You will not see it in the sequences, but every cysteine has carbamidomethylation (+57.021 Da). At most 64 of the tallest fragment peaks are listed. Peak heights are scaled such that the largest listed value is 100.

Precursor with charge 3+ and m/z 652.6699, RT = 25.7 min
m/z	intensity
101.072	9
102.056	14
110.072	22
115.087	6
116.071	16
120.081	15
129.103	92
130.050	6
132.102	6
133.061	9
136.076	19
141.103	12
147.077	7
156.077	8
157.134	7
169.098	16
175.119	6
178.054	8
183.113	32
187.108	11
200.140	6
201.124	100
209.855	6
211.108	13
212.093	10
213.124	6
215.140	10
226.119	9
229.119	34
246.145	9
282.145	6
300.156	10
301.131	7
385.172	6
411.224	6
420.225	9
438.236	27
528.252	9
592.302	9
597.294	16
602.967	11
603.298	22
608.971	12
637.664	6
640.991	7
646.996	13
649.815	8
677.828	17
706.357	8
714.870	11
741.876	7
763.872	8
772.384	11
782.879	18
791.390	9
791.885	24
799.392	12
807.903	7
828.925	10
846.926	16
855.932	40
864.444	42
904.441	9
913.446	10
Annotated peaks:
132.10 y1 +L
246.15 y2 +N
714.87 y13^2
772.38 y14^2 +D
828.93 y15^2 +L
864.44 y16^2 +A
229.12 b2 +EV
300.16 b3 +A
791.89 b15^2
855.93 b16^2 +K
706.36 y13-NH3^2
763.87 y14-NH3^2
211.11 b2-H2O
282.15 b3-H2O
782.88 b15-H2O^2
846.93 b16-H2O^2
904.44 b17-NH3^2
102.06 a1
201.12 a2
647.00 precursor-NH3^3
Sequence: EVALDNANRARAEGDKNL (strong, 90%)
Modified residues: none
Formula: C79H134N28O30
Theoretical neutral mass: 1954.9821 Da
Error: +3.0 ppm
Share of listed intensity explained: 42%
Cleavages seen: 7 of 17
Measured neutral mass: 1954.988 Da
Termini: one end was not made by the enzyme

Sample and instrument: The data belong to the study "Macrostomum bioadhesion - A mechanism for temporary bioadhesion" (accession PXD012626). Taxon: Macrostomum lignano. The sample: strain: DV1; material: tail tissue; extract: deglycosylated. Protease for the digest: Lys-N. Mass spectrometer Q Exactive, fragmentation HCD.